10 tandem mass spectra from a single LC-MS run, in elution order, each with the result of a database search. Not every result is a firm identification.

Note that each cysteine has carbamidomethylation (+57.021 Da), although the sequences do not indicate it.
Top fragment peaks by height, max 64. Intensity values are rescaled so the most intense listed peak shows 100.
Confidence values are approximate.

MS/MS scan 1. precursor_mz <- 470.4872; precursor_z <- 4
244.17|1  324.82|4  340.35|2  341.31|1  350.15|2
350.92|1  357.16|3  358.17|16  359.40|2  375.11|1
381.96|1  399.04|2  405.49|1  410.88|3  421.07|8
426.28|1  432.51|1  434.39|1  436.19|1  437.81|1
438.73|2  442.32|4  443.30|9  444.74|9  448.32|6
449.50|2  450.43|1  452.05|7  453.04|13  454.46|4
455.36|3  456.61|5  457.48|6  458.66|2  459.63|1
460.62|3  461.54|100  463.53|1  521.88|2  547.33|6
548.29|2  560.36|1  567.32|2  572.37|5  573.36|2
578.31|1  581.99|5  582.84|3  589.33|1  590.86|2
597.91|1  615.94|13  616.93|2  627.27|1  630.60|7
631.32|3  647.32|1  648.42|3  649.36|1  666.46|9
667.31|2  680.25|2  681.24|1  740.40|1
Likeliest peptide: KGVYVTSTEEHELNGSK with an M+1 precursor
P(correct): 99%
PTMs: none; Organism: Chlamydomonas reinhardtii
Identified fragments: 444.74 = y12+++; 448.32 = b4+; 449.50 = b4+ isotope; 457.48 = y8++; 547.33 = b5+; 548.29 = b5+ isotope; 615.94 = y11++; 648.42 = b6+; 649.36 = b6+ isotope; 666.46 = y12++

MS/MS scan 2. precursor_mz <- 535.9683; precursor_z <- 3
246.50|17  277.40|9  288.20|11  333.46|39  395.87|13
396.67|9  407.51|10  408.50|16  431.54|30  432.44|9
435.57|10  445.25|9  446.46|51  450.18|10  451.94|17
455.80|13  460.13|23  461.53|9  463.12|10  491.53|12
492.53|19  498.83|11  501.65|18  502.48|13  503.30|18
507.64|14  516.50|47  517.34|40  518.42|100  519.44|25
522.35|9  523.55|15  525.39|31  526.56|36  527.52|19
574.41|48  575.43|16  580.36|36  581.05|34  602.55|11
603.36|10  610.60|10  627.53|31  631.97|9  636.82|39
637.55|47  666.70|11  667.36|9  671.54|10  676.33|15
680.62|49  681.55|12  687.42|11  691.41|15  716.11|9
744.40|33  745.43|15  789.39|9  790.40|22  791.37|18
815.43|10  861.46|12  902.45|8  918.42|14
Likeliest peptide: VASHPAGAVAGLQLSAR with an M+1 precursor
P(correct): 99%
PTMs: none
Identified fragments: 246.50 = y2+; 333.46 = y3+; 395.87 = b9++; 408.50 = y8++; 431.54 = b10++; 446.46 = y4+; 460.13 = b11++; 492.53 = b5+; 516.50 = b12++; 574.41 = y5+; 575.43 = y5+ isotope; 580.36 = b13++; 602.55 = b7-H2O+; 636.82 = b14++; 680.62 = b15++; 687.42 = y6+; 691.41 = b8+; 716.11 = b16++; 744.40 = y7+; 745.43 = y7+ isotope

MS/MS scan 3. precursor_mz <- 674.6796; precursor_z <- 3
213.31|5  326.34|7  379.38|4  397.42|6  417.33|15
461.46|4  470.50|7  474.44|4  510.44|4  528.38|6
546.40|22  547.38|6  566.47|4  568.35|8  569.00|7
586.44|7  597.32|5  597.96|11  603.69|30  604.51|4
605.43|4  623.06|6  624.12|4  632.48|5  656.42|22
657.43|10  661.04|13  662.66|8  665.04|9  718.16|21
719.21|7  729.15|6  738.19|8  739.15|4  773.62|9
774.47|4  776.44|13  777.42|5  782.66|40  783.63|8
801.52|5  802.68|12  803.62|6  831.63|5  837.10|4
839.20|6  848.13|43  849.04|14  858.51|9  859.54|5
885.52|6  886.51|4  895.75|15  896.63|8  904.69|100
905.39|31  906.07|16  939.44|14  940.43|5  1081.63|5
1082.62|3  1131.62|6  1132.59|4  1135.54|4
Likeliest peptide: LVLMENGKPVYTEEGNAR with an M+2 precursor
P(correct): 98%
PTMs: none; Organism: Chlamydomonas reinhardtii
Identified fragments: 213.31 = b2+; 326.34 = b3+; 417.33 = y4+; 528.38 = y5-H2O+; 546.40 = y5+; 547.38 = y5+ isotope; 568.35 = y10++ or b5-H2O+; 586.44 = b5+; 603.69 = y16+++; 623.06 = b11++; 632.48 = y11++; 661.04 = y12++; 718.16 = y13++; 738.19 = b13++; 773.62 = y14-H2O++; 776.44 = y7+; 777.42 = y7+ isotope; 782.66 = y14++; 802.68 = b14++; 848.13 = y15++; 885.52 = b8+; 886.51 = b8+ isotope; 895.75 = y16-H2O++; 904.69 = y16++; 939.44 = y8+; 940.43 = y8+ isotope; 1081.63 = b10+; 1082.62 = b10+ isotope; 1135.54 = y10+

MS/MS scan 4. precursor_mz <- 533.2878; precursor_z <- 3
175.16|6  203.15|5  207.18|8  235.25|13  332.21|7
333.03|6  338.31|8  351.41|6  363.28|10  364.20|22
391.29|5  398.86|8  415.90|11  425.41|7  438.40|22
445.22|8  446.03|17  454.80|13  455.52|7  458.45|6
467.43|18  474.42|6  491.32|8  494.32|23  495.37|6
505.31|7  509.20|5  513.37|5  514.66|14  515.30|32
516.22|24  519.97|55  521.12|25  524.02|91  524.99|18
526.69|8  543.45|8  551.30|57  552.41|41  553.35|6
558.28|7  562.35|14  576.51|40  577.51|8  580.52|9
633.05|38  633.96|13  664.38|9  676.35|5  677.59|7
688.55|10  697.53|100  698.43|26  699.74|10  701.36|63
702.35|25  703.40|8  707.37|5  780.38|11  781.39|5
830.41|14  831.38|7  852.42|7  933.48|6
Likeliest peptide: RPALPDGPELGGVYR with an M+1 precursor
P(correct): 99%
PTMs: none; Organism: Chlamydomonas reinhardtii
Identified fragments: 175.16 = y1+; 338.31 = y2+; 438.40 = b4+; 446.03 = y8++; 467.43 = b9++; 474.42 = y9++; 494.32 = y4+; 495.37 = y4+ isotope; 524.02 = b10++; 543.45 = b11-H2O++; 551.30 = y5+; 580.52 = y11++; 664.38 = y6+; 707.37 = b7+; 933.48 = b9+

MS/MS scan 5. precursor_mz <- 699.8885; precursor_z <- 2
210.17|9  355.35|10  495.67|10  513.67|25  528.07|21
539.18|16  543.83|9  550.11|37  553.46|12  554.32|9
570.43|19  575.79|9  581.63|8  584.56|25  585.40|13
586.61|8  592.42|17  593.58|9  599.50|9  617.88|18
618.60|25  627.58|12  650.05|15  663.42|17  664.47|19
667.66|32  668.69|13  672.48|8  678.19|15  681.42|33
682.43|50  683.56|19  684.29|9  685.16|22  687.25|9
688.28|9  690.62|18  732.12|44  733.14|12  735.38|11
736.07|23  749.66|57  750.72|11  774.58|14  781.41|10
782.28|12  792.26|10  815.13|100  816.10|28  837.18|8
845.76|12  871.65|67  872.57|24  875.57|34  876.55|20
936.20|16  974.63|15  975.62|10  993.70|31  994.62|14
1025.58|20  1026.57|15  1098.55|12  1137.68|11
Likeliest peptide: YPYVTGTSVLAVK with an M+1 precursor
P(correct): 80%
Identified fragments: 617.88 = y12++; 681.42 = b6+; 690.62 = prec-H2O++; 774.58 = y8+; 782.28 = b7+; 875.57 = y9+; 876.55 = y9+ isotope; 974.63 = y10+; 975.62 = y10+ isotope; 1137.68 = y11+

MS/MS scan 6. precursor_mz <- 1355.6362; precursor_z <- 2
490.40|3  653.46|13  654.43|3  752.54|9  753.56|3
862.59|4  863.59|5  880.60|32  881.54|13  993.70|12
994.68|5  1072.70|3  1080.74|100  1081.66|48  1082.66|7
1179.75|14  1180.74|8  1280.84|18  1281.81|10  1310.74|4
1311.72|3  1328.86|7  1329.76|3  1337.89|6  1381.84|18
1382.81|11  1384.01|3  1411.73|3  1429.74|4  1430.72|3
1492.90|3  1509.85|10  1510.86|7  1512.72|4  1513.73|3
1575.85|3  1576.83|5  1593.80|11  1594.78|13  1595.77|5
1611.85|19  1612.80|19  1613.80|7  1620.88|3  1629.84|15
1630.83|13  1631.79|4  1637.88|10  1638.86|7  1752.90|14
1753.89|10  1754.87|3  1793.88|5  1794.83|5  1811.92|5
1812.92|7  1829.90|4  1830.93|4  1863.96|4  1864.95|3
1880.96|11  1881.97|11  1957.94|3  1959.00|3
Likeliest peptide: SQTFTTYQDQQTTVSIQVYEGER with an M+1 precursor
P(correct): 99%
PTMs: none; Organism: Chlamydomonas reinhardtii
Identified fragments: 490.40 = y4+; 653.46 = y5+; 654.43 = y5+ isotope; 752.54 = y6+; 753.56 = y6+ isotope; 862.59 = y7-H2O+; 863.59 = y7-NH3+; 880.60 = y7+; 881.54 = y7+ isotope; 993.70 = y8+; 994.68 = y8+ isotope; 1072.70 = b9+; 1080.74 = y9+; 1081.66 = y9+ isotope; 1179.75 = y10+; 1180.74 = y10+ isotope; 1280.84 = y11+; 1281.81 = y11+ isotope; 1310.74 = b11-H2O+; 1328.86 = b11+; 1329.76 = b11+ isotope; 1381.84 = y12+; 1382.81 = y12+ isotope; 1411.73 = b12-H2O+; 1429.74 = b12+; 1430.72 = b12+ isotope; 1492.90 = y13-NH3+; 1509.85 = y13+; 1510.86 = y13+ isotope; 1512.72 = b13-H2O+; 1611.85 = b14-H2O+; 1612.80 = b14-H2O+ isotope; 1620.88 = y14-NH3+; 1629.84 = b14+; 1630.83 = b14+ isotope; 1637.88 = y14+; 1638.86 = y14+ isotope; 1752.90 = y15+; 1753.89 = y15+ isotope; 1811.92 = b16-H2O+; 1812.92 = b16-NH3+; 1829.90 = b16+; 1830.93 = b16+ isotope; 1863.96 = y16-NH3+; 1864.95 = y16-NH3+ isotope; 1880.96 = y16+; 1881.97 = y16+ isotope; 1957.94 = b17+; 1959.00 = b17+ isotope

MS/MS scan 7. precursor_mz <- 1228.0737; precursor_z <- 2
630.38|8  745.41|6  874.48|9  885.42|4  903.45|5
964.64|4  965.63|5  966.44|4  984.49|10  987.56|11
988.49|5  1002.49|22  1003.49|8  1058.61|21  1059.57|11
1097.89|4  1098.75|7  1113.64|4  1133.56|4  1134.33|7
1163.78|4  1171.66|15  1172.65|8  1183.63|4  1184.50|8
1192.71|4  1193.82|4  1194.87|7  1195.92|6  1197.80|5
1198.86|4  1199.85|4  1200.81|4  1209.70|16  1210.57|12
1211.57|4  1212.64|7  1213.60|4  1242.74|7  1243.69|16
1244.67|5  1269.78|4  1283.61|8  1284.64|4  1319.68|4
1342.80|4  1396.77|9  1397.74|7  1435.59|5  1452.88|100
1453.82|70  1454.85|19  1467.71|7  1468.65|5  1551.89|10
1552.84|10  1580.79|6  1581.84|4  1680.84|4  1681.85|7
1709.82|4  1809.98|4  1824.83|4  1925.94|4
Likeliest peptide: MGPEDDEEVPLALALEDTGPAER with an M+1 precursor
P(correct): 99%
PTMs: none; Organism: Chlamydomonas reinhardtii
Identified fragments: 630.38 = y6+; 745.41 = y7+; 874.48 = y8+; 885.42 = b8-H2O+; 903.45 = b8+; 984.49 = b9-H2O+; 987.56 = y9+; 988.49 = y9+ isotope; 1002.49 = b9+; 1003.49 = b9+ isotope; 1058.61 = y10+; 1059.57 = y10+ isotope; 1171.66 = y11+; 1172.65 = y11+ isotope; 1212.64 = b11+; 1213.60 = b11+ isotope; 1242.74 = y12+; 1283.61 = b12+; 1284.64 = b12+ isotope; 1396.77 = b13+; 1397.74 = b13+ isotope; 1452.88 = y14+; 1453.82 = y14+ isotope; 1467.71 = b14+; 1468.65 = b14+ isotope; 1551.89 = y15+; 1552.84 = y15+ isotope; 1580.79 = b15+; 1581.84 = b15+ isotope; 1681.85 = a16+; 1709.82 = b16+; 1809.98 = y17+; 1824.83 = b17+; 1925.94 = b18+

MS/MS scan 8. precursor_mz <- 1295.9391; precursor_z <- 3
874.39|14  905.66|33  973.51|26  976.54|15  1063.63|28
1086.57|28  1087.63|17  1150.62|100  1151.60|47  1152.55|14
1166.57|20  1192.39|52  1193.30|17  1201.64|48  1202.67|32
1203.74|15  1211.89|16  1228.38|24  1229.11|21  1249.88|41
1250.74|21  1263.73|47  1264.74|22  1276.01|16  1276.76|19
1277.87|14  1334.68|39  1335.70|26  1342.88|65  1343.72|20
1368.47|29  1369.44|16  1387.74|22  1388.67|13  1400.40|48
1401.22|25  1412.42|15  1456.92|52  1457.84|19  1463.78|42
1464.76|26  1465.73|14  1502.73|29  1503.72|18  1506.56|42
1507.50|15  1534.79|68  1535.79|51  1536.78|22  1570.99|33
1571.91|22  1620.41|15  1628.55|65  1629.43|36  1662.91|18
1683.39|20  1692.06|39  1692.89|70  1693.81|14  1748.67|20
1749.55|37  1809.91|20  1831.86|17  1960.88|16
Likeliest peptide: MAGEIKDEVIDADDSLEEDFKAEAISSENMVLNEK with an M+1 precursor
P(correct): 98%
PTMs: none; Organism: Chlamydomonas reinhardtii
Identified fragments: 874.39 = b8+; 905.66 = y16++; 973.51 = b9+; 976.54 = y8+; 1063.63 = y9+; 1086.57 = b10+; 1087.63 = b10+ isotope; 1150.62 = y10+; 1151.60 = y10+ isotope; 1192.39 = y21++; 1201.64 = b11+; 1202.67 = b11+ isotope; 1211.89 = b22++; 1228.38 = y33+++; 1249.88 = y22++; 1263.73 = y11+; 1264.74 = y11+ isotope; 1276.01 = b23++; 1334.68 = y12+; 1335.70 = y12+ isotope; 1342.88 = y24++; 1368.47 = b25++; 1387.74 = b13+; 1388.67 = b13+ isotope; 1400.40 = y25++; 1456.92 = y26++; 1463.78 = y13+; 1464.76 = y13+ isotope; 1502.73 = b14+; 1503.72 = b14+ isotope; 1506.56 = y27++; 1534.79 = y14+; 1535.79 = y14+ isotope; 1570.99 = y28++; 1628.55 = y29++; 1662.91 = y15+; 1692.06 = b31++; 1748.67 = b32++ or y31++; 1809.91 = y16+; 1831.86 = b17+; 1960.88 = b18+

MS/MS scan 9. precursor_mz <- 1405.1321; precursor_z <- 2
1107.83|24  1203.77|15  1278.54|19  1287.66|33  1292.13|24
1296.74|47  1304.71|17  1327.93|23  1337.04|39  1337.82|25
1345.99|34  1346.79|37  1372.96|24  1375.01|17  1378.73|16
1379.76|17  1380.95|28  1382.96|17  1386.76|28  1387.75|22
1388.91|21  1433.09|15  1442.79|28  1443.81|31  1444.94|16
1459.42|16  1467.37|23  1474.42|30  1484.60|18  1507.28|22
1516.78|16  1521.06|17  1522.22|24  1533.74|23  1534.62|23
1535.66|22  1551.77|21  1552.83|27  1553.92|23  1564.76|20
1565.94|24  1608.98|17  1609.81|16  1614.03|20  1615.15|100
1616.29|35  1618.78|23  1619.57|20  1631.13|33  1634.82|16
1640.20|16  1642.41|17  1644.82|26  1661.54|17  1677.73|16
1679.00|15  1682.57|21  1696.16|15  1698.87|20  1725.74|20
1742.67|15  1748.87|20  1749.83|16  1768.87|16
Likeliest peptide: EGWYHTVWDETFGSADSITTSGYVV with an M+2 precursor
P(correct): 50%
Identified fragments: 1533.74 = b12-H2O+; 1551.77 = b12+; 1677.73 = b14-H2O+; 1748.87 = y17+; 1749.83 = y17+ isotope

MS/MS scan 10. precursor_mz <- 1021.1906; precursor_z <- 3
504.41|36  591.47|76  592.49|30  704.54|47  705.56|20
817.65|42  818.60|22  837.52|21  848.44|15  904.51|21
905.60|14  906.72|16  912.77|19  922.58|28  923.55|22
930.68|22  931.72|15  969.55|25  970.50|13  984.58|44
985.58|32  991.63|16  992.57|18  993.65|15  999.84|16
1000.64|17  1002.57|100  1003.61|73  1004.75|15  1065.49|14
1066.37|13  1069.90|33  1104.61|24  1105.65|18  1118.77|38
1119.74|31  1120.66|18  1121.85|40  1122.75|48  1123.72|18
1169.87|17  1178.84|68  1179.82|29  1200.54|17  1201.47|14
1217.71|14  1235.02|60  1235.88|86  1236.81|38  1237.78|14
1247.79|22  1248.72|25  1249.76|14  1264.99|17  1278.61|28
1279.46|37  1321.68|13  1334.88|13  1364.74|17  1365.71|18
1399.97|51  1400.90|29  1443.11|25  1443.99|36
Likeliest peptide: SIAEMGAYVSLLEYN(deam)GIEGMILLSELSR with an M+2 precursor
P(correct): 90%
PTMs: deamidation on N15; Organism: Chlamydomonas reinhardtii
Identified fragments: 504.41 = y4+; 591.47 = y5+; 592.49 = y5+ isotope; 704.54 = y6+; 705.56 = y6+ isotope; 817.65 = y7+; 818.60 = y7+ isotope; 848.44 = y15++; 922.58 = b9+; 930.68 = y8+; 931.72 = y8+ isotope; 969.55 = y17++; 1069.90 = y19++; 1104.61 = b11-H2O+; 1105.65 = b11-H2O+ isotope; 1118.77 = y10+; 1119.74 = y10+ isotope; 1169.87 = b22-H2O++; 1178.84 = b22++; 1217.71 = b12-H2O+; 1235.02 = b23++; 1247.79 = y11+; 1264.99 = y23++; 1364.74 = b13+; 1365.71 = b13+ isotope; 1399.97 = b26++

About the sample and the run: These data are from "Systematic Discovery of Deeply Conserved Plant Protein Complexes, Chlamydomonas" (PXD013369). The sample was sourced from Chlamydomonas reinhardtii. Native lysis (liquid N2 grinding, freeze-thaw, NP40 buffer, sonication) or CelLytic PN nuclear extraction; SEC (BioSep-SEC-s4000) or mixed-bed ion exchange (PolyWAX-PolyWAX-PolyCAT); trypsin digestion (SP3 or in solution); C18 desalting; 75 min topspeed CID LC-MS/MS on Orbitrap Fusion or Fusion Lumos. Recorded for this sample: run type: fraction series; material: whole cells; fraction: 50. Protein cleavage by trypsin. For these spectra the fragmentation method was CID. Fragments were measured at unit resolution, so match them within 0.5 m/z.